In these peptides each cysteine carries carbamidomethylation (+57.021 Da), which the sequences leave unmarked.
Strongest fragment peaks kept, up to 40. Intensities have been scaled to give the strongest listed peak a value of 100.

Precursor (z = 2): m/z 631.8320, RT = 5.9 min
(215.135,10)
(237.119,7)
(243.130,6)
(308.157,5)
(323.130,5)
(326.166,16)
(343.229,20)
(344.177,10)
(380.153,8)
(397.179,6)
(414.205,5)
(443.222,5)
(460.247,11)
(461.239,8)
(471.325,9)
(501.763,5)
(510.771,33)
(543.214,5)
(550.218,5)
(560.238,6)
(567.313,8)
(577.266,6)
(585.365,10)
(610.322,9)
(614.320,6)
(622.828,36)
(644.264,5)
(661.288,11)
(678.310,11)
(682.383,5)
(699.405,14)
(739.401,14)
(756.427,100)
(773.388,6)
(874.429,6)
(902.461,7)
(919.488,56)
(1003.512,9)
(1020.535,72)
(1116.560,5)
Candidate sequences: {"EITYGNNKPVK": "99%"}
PTMs: none | Mass error: -13.6 ppm | Explained intensity: 79% | Bonds covered: 9 of 10
Peak identities:
y7	756.427
y9	1020.535
y8	919.488
prec-18^2	622.828
y9^2	510.771
y3	343.229
b3-18	326.166
y6	699.405
y7-17	739.401
y8^2	460.247
a2	215.135
y5	585.365
b3	344.177
y4	471.325
y9-17	1003.512
y10^2	567.313
y8-17	902.461
b2	243.130
y9-18^2	501.763
b10	1116.560
y6-17	682.383
internal GNNK	414.205

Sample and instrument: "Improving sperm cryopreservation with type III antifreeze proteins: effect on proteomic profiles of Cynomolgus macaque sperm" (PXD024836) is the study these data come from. The sample: organism: Macaca fascicularis; material: sperm. Digested with trypsin. The mass spectrometer was timsTOF Pro.